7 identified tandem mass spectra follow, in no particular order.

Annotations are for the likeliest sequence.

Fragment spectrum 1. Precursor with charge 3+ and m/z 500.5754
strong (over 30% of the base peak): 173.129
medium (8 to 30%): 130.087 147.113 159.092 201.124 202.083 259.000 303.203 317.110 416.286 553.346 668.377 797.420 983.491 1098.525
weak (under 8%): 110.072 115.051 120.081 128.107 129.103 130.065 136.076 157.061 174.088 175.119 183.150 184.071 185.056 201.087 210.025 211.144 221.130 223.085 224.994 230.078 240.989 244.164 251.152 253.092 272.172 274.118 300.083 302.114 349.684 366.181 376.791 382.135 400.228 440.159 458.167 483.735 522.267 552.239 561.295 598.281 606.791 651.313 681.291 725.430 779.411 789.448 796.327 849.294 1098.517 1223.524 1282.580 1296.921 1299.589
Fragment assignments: y1 (147.11); y3 (303.20); y4 (416.29); y5 (553.35); y6 (668.38); y7 (797.42); y8 (983.49); y9 (1098.53); y10++ (606.79); y11 (1299.59); b2 (201.12); y1-H2O (129.10); y1-NH3 (130.09); y7-H2O (779.41); y8-NH3++ (483.74); y10-NH3++ (598.28); y11-NH3 (1282.58); a2 (173.13); internal SN-CO (174.09); internal SN-H2O (184.07); internal SN (202.08); internal ND (230.08); internal HL (251.15); internal DH (253.09); internal DW-CO (274.12); internal DW (302.11); internal SND (317.11); internal EDH (382.14); imm(H) (110.07); imm(W) (159.09)
Peptide: SLSNDWEDHLGVK (0.99)

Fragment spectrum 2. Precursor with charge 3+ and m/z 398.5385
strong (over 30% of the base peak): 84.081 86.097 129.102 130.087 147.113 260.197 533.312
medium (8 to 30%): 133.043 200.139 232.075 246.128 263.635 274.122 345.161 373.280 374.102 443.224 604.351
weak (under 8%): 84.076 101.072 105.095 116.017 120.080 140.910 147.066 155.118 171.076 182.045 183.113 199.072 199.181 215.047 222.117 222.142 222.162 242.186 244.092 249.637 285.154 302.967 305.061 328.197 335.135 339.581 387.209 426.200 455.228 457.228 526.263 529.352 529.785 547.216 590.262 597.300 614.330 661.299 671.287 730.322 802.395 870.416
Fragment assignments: y1 (147.11); y2 (260.20); y3 (373.28); y4 (533.31); y5 (604.35); b2 (200.14); b3 (328.20); b4 (443.22); b4++ (222.12); b5 (590.26); b6 (661.30); y1-H2O (129.10); y1-NH3 (130.09); y2-H2O (242.19); b2-NH3 (183.11); b4-NH3 (426.20); b5-CH4SO (526.26); b8-CH4SO (870.42); precursor++ (597.30); internal AC[Carbamidomethyl] (232.08); internal QD (244.09); internal C[Carbamidomethyl]L-CO (246.13); internal C[Carbamidomethyl]L (274.12); internal AC[Carbamidomethyl]L (345.16); internal C[Carbamidomethyl]LL (387.21); imm(K-NH3) (84.08); imm(L/I) (86.10); imm(Q) (101.07); imm(C(cam)) (133.04)
Peptide: AKQDM[Oxidation]AC[Carbamidomethyl]LLK (0.99)

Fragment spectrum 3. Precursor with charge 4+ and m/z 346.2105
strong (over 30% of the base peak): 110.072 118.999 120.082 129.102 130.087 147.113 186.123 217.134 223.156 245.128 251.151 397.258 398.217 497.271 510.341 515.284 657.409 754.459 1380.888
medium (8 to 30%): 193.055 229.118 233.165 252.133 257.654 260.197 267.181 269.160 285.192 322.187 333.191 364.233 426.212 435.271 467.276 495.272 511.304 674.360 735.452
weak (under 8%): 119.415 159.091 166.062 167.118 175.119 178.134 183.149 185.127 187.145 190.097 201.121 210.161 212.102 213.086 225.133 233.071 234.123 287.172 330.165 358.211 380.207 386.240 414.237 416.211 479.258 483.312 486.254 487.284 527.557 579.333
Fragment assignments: y1 (147.11); y2 (260.20); y3 (397.26); y4 (510.34); y5 (657.41); y6 (754.46); b2 (186.12); b3 (285.19); b4 (414.24); b5 (515.28); y1-H2O (129.10); y1-NH3 (130.09); b3-H2O (267.18); b5-H2O (497.27); a4 (386.24); internal PF-CO (217.13); internal LH-CO (223.16); internal VE (229.12); internal PF (245.13); internal LH (251.15); internal VET (330.17); internal IPF (358.21); internal LHL (364.23); internal FLH (398.22); internal PFLH (495.27); internal FLHL (511.30); imm(H) (110.07); imm(F) (120.08)
Peptide: GKVETIPFLHLK (0.99)

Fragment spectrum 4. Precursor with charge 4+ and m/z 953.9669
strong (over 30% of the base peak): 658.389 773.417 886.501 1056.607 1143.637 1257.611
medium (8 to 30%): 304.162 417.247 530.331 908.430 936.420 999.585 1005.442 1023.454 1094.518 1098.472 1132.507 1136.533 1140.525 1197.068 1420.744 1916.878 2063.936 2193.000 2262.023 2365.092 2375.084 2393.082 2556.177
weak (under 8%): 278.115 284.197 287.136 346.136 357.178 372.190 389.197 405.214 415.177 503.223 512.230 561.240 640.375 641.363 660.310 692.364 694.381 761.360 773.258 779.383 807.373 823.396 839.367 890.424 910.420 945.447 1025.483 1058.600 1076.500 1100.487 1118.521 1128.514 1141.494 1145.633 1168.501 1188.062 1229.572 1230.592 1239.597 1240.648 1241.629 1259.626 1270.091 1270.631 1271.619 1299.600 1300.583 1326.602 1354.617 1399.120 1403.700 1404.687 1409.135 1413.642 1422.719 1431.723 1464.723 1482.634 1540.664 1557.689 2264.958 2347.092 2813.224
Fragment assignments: y2 (304.16); y3 (417.25); y4 (530.33); y5 (658.39); y6 (773.42); y7 (886.50); y8 (999.59); y9 (1056.61); y10 (1143.64); y12 (1420.74); b3 (405.21); b6 (692.36); b8 (908.43); b9 (1094.52); b14++ (823.40); b17 (1916.88); b18 (2063.94); b19 (2193.00); b20++ (1140.53); b21++ (1197.07); b22 (2556.18); y2-NH3 (287.14); y5-H2O (640.38); y5-NH3 (641.36); y11-NH3 (1240.65); b8-H2O (890.42); b9-H2O (1076.50); b20-H2O (2262.02); b21-H2O (2375.08); b21-H2O++ (1188.06); b22-NH3++ (1270.09); b23-H2O++ (1326.60); b25-NH3++ (1399.12); precursor+++ (1271.62); internal YN (278.12); internal GIL (284.20); internal LDQ (357.18); internal NSGI (372.19); internal PPGH (389.20); internal PPGHGD (561.24)
Peptide: KFESSISEWYPPGHGDVFESLYNSGILDQLIER (0.99)

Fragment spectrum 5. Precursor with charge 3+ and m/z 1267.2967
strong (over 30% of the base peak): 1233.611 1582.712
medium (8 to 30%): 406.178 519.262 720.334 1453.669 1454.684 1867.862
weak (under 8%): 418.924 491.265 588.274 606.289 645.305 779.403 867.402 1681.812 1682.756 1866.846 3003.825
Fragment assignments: y7 (779.40); y11 (1233.61); y13 (1453.67); y14 (1582.71); y15 (1681.81); b3 (406.18); b4 (519.26); b5 (606.29); b7 (720.33); b8 (867.40); b5-H2O (588.27); b6-H2O (645.31); a4 (491.27); y13 isotope (1454.68)
Peptide: [Gln->pyro-Glu]-QFFLSGGFATVQPGSLLSINAVEGYPLEDFSAEAVR (0.90)

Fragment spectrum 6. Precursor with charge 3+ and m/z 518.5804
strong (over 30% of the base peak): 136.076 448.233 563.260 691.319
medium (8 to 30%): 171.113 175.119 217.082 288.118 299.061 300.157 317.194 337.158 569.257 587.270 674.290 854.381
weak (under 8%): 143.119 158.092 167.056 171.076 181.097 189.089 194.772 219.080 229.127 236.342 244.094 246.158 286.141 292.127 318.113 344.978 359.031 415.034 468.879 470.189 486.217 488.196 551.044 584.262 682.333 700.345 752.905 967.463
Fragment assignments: y1 (175.12); y2 (246.16); y3 (317.19); y4 (448.23); y5 (563.26); y6 (691.32); y7 (854.38); y8 (967.46); b2 (217.08); b3 (288.12); b6 (587.27); b7 (700.35); y1-NH3 (158.09); y2-NH3 (229.13); y6-NH3 (674.29); y6-H2O++ (337.16); b6-H2O (569.26); b7-H2O (682.33); a2 (189.09); internal AV-CO (143.12); internal AV (171.11); internal QD (244.09); internal DAV (286.14); internal YQ (292.13); internal AVE (300.16); internal DMA (318.11); imm(Y) (136.08)
Peptide: TDAVEALYQDMAAR (0.99)

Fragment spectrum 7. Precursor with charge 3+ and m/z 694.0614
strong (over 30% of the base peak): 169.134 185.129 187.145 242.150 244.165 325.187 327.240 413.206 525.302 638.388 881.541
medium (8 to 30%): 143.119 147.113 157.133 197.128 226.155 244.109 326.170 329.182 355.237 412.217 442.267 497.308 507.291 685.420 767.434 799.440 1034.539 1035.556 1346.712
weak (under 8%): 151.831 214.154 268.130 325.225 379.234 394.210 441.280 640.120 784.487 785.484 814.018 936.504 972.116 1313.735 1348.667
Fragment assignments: y1 (147.11); y2 (244.17); y6 (685.42); y7 (784.49); y8 (881.54); y8++ (441.28); y12 (1313.74); b2 (185.13); b3 (242.15); b4 (355.24); b8 (767.43); y2-H2O (226.16); b11-H2O (1034.54); a2 (157.13); a3 (214.15); a4 (327.24); internal PV-CO (169.13); internal PV (197.13); internal PVQ (325.19); internal PVE (326.17); internal QSL (329.18); internal PVQS (412.22); internal PVES (413.21); internal QSLI (442.27); internal PVQSL (525.30); internal PVQSLI (638.39)
Peptide: LAGLPVESPTSFPVQSLIPK (0.90)

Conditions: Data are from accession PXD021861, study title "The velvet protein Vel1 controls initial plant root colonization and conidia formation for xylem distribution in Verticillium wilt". This one is from Verticillium dahliae JR2. Peptides were produced with trypsin as the protease. Data were collected on Q Exactive HF. Fragment peaks have been charge-reduced to 1+ wherever their charge could be determined.